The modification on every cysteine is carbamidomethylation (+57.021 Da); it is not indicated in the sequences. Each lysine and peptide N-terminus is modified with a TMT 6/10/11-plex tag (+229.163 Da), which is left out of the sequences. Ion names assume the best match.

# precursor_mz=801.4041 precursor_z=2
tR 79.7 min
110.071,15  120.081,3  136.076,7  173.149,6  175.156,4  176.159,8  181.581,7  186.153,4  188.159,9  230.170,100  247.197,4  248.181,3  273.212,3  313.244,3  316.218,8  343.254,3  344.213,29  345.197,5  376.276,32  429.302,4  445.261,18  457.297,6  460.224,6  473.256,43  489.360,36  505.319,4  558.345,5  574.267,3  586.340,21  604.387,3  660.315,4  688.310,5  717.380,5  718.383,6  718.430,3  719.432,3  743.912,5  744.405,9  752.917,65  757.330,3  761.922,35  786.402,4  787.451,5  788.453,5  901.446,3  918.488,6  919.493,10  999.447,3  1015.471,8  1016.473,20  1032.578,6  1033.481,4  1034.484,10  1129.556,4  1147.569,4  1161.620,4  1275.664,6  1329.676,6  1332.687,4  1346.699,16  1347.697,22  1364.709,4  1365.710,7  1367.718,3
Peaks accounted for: y1 +K 376.28, y2 +L 489.36, y3 +D 604.39, y4 +N 718.43, y6 +MS(ph) 1016.47, y7 +L 1129.56, b1 +N 344.21, b2 +E 473.26, b3 +L 586.34, b4 +M 717.38, y5-H3PO4 787.45, y6-H3PO4 918.49, y6-NH3 999.45, b5-H3PO4 786.40, b7-H3PO4 1015.47, a1 316.22, a2 445.26, a3 558.35, cleaved tag 230.17
Call: NELMS(ph)NDLK
How sure: firm
Modifications: phosphorylation on S5 | Mass error: -0.1 ppm | Matched intensity: 50% | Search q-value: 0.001 | From protein: Chloroquine resistance marker protein (PF3D7_1343800, C0H5G6) | Location: 3799-3807 | Taxon: Plasmodium falciparum | Precursor neutral mass: 1600.794 Da

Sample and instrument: Organism: Plasmodium falciparum 3D7. Saponin-lysed schizont pellets, urea lysis, LysC/trypsin digestion, TMT10plex labelling and pooling, SMOAC (TiO2 then Fe-NTA) phosphopeptide enrichment, basic reversed-phase fractionation; Orbitrap Eclipse with HCD MS2 or SPS-MS3 acquisition. Conditions of this sample: strain: 3D7 DiCre PP7-HA:loxP; material: schizonts (saponin-lysed parasite pellet); medium: RPMI 1640 with Albumax II in human erythrocytes; extract: SMOAC phosphopeptide enrichment, basic reversed-phase fractionation; tmt channels: vehicle (DMSO) vs rapamycin-induced PP7 disruption, 5 each; fraction: fraction 4. The digest was prepared with trypsin. Measured on Orbitrap Eclipse (HCD).